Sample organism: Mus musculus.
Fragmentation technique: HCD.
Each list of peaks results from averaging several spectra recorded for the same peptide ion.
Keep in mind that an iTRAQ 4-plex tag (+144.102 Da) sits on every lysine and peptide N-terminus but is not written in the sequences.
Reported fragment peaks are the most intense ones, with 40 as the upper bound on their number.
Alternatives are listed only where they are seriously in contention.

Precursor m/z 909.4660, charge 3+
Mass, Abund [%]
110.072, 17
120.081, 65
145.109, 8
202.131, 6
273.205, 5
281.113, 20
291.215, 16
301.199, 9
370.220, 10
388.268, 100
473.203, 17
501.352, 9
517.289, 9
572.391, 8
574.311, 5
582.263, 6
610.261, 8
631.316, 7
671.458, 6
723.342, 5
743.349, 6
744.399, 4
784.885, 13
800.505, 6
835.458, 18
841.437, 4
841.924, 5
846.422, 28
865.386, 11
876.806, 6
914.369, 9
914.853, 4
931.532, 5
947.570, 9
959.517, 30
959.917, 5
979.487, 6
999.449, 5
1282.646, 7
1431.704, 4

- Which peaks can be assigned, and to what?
  imm. H at 110.07, imm. F at 120.08, whole tag at 145.11, b1 at 202.13, a2 at 273.21, y1 at 291.22, b2 at 301.20, b3-H3PO4 at 370.22, y2 at 388.27, internal-PPYD at 473.20, y3 at 501.35, b4-H3PO4 at 517.29, y4 at 572.39, b5-H3PO4 at 574.31, internal-PPYDH at 610.26, y5 at 671.46, internal-PPYDHL at 723.34, b14-H3PO4 2+ at 784.89, y6 at 800.51, y13 2+ at 835.46, b8-H3PO4 at 846.42, p-H3PO4 3+ at 876.81, y7 at 947.57, b9-H3PO4 at 959.52, b17-H3PO4 2+ at 979.49, b13-H3PO4 at 1431.70

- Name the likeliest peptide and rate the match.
  GVS(ph)FGSGQLPPYDHLFEVALPK (prob. 0.98)